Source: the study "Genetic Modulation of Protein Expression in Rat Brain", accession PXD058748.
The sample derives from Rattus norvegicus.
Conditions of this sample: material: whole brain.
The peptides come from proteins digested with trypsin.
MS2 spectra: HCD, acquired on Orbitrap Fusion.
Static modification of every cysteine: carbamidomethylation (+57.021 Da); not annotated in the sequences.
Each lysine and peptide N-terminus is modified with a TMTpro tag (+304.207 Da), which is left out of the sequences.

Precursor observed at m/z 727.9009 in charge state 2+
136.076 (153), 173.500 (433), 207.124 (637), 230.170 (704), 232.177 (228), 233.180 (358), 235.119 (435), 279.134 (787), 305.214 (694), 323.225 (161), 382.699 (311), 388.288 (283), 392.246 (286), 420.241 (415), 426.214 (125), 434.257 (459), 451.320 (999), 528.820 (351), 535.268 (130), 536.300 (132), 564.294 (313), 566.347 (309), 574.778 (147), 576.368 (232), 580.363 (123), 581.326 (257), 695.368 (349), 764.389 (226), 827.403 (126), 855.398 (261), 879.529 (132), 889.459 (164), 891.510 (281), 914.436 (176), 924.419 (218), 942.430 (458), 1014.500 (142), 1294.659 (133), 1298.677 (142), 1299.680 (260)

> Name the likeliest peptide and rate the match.
DGSPLDDK (prob. 98%)

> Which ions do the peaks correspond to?
451.320 y1, 305.214 cleaved tag, 420.241 b1, 564.294 b3, 566.347 y2, 392.246 a1, 891.510 y5, 889.459 b6, 536.300 a3

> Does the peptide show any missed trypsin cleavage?
None present.

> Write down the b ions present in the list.
b1, b3 and b6.

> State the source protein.
Roundabout homolog 1 (Robo1, O55005), residues 207 to 214; number of other genes with the same peptide: 1.

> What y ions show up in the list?
y1, y2 and y5.